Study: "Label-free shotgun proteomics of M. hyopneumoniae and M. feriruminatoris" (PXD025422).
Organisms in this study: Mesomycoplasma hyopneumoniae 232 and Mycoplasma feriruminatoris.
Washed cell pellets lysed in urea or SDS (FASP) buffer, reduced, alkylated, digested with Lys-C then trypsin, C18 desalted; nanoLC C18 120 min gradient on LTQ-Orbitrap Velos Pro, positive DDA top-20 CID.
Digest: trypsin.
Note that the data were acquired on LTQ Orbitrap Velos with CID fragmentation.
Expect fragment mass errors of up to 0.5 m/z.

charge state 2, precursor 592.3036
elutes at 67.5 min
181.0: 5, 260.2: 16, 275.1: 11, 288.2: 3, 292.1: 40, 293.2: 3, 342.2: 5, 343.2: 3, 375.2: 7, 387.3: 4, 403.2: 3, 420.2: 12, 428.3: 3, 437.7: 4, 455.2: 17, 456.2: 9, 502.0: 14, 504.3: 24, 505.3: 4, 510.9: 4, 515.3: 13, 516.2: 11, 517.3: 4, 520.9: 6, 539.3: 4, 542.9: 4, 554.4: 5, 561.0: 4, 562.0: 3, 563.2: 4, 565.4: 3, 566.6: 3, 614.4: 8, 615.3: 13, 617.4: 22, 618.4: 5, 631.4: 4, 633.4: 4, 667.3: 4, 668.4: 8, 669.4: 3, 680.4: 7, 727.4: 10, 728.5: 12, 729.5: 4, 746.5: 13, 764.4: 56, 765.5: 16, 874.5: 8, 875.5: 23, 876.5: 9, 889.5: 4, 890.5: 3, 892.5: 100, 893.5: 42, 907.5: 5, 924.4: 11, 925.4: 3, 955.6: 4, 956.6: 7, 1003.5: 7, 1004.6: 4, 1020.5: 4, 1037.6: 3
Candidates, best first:
#1 YQQFIEDLK [0.99]
Matched intensity: 69%; Backbone bonds with an ion: 8 of 8; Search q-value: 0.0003; Source protein: DUF31 domain-containing protein (mhp414, Q600P1); Position in protein: 252-260; Species: Mesomycoplasma hyopneumoniae; Measured neutral mass: 1182.593 Da; Order taken from the database: none
Explained peaks:
y_2+: 260.2
b_2-NH3+: 275.1
b_2+: 292.1
y_3+: 375.2
b_3-NH3+: 403.2
b_3+: 420.2
y_8-H2O++: 502.0
y_4+: 504.3
y_4+ isotope: 505.3
y_8++: 510.9
a_4+: 539.3
y_5+: 617.4
y_5+ isotope: 618.4
b_5+: 680.4
y_6-H2O+: 746.5
y_6+: 764.4
y_6+ isotope: 765.5
y_7-H2O+: 874.5
y_7-NH3+: 875.5
y_7-NH3+ isotope: 876.5
y_7+: 892.5
y_7+ isotope: 893.5
b_7-NH3+: 907.5
b_7+: 924.4
b_7+ isotope: 925.4
y_8-NH3+: 1003.5
y_8-NH3+ isotope: 1004.6
b_8+: 1037.6